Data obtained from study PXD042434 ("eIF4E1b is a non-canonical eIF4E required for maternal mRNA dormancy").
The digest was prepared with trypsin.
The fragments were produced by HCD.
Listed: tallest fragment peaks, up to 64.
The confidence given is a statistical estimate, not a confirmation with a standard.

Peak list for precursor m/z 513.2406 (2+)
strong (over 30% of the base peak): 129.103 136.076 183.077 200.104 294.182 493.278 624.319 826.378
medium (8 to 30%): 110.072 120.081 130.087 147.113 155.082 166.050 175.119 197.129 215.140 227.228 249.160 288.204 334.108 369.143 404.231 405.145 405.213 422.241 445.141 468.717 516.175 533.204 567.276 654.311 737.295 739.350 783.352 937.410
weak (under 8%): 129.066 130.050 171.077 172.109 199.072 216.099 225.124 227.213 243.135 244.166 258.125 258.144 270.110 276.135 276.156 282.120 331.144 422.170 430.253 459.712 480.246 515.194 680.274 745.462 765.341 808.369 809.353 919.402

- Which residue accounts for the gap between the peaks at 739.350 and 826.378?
  The observed gap, 87.028, agrees with the residue mass of serine (S), 87.032.

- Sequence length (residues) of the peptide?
  Residue count: 9.

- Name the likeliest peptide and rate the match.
  AQSDMAQFK
ID confidence: 99%

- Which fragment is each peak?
  imm. F 120.081; y1-H2O 129.103; y1-NH3 130.087; y1 147.113; a2 172.109; b2-NH3 183.077; b2 200.104; int QS 216.099; b3-NH3 270.110; int QF 276.135; y2 294.182; int MAQ 331.144; int SDM 334.108; y3-H2O 404.231; int SDMA 405.145; y3-NH3 405.213; y3 422.241; y8-H2O 2+ 468.717; y4 493.278; b5-H2O 515.194; b5-NH3 516.175; b5 533.204; y5 624.319; y6 739.350; y7-H2O 808.369; y7-NH3 809.353; y7 826.378; y8-NH3 937.410

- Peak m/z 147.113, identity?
  Identity of m/z 147.113: y1 - the last residue (K), charge 1+.

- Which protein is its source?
  Uridylate-specific endoribonuclease (si:dkey-222f8.3, B3DK73), residues 127 to 135.

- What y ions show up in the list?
  y1, y2, y3, y4, y5, y6 and y7.